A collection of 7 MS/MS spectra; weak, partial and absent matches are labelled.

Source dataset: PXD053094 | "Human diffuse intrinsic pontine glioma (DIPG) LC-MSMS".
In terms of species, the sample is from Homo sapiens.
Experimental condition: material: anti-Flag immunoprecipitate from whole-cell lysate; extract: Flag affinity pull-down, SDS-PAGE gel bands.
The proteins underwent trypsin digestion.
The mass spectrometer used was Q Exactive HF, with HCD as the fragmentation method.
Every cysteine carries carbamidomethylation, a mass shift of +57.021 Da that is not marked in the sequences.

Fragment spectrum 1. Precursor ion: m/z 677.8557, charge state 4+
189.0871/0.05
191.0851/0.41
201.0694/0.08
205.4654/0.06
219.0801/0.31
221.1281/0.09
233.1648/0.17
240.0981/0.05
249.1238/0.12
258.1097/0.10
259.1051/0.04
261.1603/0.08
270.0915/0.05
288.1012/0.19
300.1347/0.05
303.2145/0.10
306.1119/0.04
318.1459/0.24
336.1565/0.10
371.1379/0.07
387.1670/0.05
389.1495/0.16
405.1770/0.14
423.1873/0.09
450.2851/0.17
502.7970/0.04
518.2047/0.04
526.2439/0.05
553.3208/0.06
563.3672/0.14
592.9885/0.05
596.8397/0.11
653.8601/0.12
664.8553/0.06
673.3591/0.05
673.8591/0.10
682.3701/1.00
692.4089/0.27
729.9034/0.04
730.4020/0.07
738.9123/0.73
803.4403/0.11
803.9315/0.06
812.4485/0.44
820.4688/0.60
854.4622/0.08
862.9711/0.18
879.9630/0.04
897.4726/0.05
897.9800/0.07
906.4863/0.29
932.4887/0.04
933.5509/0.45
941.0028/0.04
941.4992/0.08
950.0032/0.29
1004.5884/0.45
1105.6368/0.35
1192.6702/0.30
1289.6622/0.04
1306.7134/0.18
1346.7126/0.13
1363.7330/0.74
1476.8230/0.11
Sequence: no confident match

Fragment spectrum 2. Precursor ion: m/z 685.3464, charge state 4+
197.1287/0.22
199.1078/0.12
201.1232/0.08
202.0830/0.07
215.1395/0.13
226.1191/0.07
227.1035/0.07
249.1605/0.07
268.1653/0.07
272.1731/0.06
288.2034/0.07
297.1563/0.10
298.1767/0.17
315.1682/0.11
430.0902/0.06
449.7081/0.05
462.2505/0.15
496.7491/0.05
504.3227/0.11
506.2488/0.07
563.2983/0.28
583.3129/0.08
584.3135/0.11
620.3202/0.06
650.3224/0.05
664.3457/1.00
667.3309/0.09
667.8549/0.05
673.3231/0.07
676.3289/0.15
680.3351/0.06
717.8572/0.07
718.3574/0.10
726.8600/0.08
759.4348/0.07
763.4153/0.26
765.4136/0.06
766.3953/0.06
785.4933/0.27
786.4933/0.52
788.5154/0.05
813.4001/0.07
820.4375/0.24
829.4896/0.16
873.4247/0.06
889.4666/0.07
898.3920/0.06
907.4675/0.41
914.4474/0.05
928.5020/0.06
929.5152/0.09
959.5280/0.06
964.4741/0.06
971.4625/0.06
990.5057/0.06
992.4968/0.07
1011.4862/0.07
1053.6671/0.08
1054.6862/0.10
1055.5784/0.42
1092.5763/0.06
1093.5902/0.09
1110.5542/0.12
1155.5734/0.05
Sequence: not identified

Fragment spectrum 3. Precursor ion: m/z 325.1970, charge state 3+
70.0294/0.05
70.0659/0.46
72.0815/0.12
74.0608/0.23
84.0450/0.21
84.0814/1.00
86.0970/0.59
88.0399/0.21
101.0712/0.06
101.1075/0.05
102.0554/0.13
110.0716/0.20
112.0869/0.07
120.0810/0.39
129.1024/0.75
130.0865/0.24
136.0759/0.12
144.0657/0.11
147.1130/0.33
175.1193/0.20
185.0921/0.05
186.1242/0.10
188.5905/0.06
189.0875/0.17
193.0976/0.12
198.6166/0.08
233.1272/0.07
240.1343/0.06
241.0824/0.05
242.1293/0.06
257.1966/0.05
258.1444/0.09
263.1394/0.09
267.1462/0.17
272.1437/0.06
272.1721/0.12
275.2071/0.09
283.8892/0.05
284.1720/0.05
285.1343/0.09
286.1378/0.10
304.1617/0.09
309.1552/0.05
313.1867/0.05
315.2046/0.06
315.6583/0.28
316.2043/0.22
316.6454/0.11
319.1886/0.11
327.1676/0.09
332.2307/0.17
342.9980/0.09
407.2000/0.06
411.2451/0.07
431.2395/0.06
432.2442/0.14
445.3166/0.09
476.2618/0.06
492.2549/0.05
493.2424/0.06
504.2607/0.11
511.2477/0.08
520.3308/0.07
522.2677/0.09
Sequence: EKSPSLGKK (strong, 85%)
Formula: C42H76N12O14
Calculated mass: 972.5604 Da
Error: +9.0 ppm
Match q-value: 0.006
Ions assigned: {"y1": 147.1130, "y1(2+)": 74.0608, "y2": 275.2071, "y3": 332.2307, "y4": 445.3166, "y6(2+)": 315.2046, "b2": 258.1444, "y1-H2O": 129.1024, "y1-NH3": 130.0865, "y2-H2O": 257.1966, "b2-H2O": 240.1343, "b3-H2O": 327.1676, "b5-H2O": 511.2477, "a1": 102.0554, "precursor-H2O(3+)": 319.1886, "KSP internal": 313.1867, "immonium P": 70.0659, "immonium E-H2O": 84.0450, "immonium K-NH3": 84.0814, "immonium L/I": 86.0970, "immonium K": 101.1075}

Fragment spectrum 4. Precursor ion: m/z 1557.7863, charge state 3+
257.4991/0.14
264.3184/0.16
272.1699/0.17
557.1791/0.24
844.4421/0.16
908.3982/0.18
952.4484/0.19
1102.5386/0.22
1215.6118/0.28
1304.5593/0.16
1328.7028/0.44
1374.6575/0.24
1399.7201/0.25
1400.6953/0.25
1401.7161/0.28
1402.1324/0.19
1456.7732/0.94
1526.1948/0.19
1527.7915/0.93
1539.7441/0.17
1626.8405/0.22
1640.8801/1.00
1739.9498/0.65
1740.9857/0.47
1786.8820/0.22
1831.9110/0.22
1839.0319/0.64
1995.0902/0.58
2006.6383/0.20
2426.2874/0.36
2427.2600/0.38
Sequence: no confident match

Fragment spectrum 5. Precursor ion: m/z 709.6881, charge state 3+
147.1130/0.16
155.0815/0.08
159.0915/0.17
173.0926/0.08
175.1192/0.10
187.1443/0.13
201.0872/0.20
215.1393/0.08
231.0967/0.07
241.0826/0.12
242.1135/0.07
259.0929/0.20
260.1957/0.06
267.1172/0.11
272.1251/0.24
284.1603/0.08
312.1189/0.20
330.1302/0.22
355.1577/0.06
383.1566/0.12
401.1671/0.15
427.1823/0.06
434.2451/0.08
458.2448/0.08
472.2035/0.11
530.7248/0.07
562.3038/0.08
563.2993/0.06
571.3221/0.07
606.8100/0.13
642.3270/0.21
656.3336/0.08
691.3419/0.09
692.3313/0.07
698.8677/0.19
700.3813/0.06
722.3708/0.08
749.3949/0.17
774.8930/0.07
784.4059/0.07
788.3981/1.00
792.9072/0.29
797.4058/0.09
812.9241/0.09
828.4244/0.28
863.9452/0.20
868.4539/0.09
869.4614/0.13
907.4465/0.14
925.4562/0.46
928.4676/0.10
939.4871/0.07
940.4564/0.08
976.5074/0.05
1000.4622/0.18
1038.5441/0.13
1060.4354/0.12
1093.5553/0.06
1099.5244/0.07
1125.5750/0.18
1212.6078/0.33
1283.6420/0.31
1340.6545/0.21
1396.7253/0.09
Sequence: not identified

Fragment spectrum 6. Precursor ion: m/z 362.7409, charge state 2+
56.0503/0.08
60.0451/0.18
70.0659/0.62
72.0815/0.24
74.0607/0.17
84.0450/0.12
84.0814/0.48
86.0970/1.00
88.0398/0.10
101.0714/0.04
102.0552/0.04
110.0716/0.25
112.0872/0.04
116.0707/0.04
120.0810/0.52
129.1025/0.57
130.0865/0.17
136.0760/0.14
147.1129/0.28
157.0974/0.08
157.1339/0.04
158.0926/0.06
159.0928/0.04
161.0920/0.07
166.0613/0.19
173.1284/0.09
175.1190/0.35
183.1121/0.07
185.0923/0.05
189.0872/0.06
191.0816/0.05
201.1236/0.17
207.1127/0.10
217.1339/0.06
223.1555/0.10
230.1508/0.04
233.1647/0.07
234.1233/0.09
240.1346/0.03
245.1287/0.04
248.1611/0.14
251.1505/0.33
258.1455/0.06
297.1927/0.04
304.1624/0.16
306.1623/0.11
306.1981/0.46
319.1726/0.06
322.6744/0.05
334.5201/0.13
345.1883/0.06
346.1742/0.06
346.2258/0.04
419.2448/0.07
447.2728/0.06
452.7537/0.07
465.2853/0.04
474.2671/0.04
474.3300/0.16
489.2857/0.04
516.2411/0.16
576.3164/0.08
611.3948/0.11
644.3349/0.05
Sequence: no reliable match

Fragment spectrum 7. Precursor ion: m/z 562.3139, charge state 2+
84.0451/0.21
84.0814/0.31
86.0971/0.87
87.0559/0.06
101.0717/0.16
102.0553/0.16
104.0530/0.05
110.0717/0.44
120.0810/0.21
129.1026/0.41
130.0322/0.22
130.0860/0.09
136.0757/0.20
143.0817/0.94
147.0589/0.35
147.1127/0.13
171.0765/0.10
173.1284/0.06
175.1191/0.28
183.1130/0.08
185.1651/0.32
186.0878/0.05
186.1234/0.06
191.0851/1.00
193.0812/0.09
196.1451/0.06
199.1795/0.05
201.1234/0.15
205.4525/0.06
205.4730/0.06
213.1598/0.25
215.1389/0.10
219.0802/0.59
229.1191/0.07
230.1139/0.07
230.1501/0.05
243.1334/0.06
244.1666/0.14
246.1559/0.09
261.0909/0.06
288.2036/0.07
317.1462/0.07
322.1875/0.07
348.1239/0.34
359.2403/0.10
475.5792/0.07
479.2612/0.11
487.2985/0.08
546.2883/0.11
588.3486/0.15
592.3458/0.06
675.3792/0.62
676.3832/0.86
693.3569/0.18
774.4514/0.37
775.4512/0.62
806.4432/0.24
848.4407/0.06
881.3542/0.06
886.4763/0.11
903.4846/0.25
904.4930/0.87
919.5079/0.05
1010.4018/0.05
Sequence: no peptide assigned